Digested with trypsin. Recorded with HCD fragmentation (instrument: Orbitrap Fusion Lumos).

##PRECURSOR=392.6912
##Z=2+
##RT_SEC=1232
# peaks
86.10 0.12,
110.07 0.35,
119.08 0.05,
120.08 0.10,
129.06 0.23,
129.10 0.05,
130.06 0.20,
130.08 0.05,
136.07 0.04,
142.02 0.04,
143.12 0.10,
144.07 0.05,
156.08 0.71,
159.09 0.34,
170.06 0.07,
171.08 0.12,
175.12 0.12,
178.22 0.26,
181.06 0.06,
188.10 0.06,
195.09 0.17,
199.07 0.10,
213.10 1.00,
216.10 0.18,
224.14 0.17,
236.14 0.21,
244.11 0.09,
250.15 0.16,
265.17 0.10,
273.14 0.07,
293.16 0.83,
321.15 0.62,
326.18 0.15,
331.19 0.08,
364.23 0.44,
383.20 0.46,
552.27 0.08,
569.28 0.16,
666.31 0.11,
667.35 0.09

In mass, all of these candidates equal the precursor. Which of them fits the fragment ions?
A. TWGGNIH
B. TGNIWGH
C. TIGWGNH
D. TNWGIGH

Candidate D: TNWGIGH. Matching b and y ions: 2 for A, 2 for B, 1 for C and 6 for D.

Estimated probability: 0.99
Fragment ions:
156.08,y1
213.10,y2
326.18,y3
383.20,y4
569.28,y5
216.10,b2
195.09,y2-H2O
666.31,y6-NH3
199.07,b2-NH3
188.10,a2
244.11,int WG
86.10,imm L/I
110.07,imm H
159.09,imm W